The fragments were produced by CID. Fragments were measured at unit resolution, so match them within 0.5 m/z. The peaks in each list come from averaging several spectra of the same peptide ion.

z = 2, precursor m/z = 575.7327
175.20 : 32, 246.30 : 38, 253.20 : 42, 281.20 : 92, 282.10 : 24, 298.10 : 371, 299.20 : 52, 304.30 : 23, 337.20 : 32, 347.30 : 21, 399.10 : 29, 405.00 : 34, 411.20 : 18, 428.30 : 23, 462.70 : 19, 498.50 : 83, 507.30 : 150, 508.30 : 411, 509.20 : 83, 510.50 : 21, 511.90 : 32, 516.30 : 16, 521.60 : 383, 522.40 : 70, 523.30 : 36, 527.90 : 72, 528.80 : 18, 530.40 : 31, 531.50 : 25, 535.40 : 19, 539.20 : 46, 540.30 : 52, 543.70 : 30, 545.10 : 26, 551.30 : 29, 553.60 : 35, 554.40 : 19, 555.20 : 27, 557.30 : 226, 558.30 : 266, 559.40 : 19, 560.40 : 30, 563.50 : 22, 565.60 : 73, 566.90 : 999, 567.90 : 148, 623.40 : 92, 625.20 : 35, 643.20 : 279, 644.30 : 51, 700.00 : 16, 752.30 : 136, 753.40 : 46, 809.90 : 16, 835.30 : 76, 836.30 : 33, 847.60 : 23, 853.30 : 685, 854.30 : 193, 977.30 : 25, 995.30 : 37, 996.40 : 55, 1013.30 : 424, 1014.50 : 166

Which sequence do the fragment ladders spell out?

A precursor at m/z 575.7327 with charge 2+ means a neutral mass of 1149.451 Da.

With water plus a proton (19.018) as the starting point, the y ladder from the C-terminus reads:
y1 175.20: +156.18 = R
y2 304.30: +129.10 = E
y4 508.30: +204.00 = a gap consistent with C + T, or F + G, or G + M(+15.99)
y5 623.40: +115.10 = D
y6 752.30: +128.90 = E
y7 853.30: +101.00 = T
y ion 1013.30: +160.00 = a gap consistent with C + G
From: last y ion; to: whole peptide (MH+); difference: 137.16 = H

The b ladder begins at 1.007 (a proton) and is read from the N-terminus:
b ion 298.10: +297.09 = a gap, not read here
b ion 399.10: +101.00 = T
b ion 643.20: +244.10 = a gap consistent with D + E, or F + P, or L/I + M, or M(+15.99) + P

What the steps support is H[gap 160.00]TED[gap 204.00]ER; they leave the rest open.

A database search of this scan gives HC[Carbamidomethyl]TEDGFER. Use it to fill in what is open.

Gap 160.00 -> C[Carbamidomethyl] (160.031)
Gap 204.00 -> GF (204.090)
Peptide mass: 1149.451 Da (calculated).

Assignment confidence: confident
Ion assignments: 175.20 y1, 304.30 y2, 508.30 y4, 623.40 y5, 752.30 y6, 853.30 y7, 1013.30 y8, 507.30 y8^2, 298.10 b2, 399.10 b3, 643.20 b5, 835.30 y7-H2O, 995.30 y8-H2O, 996.40 y8-NH3, 625.20 b5-H2O, 566.90 precursor-H2O^2, 509.20 y4 13C, 644.30 b5 13C, 753.40 y6 13C, 854.30 y7 13C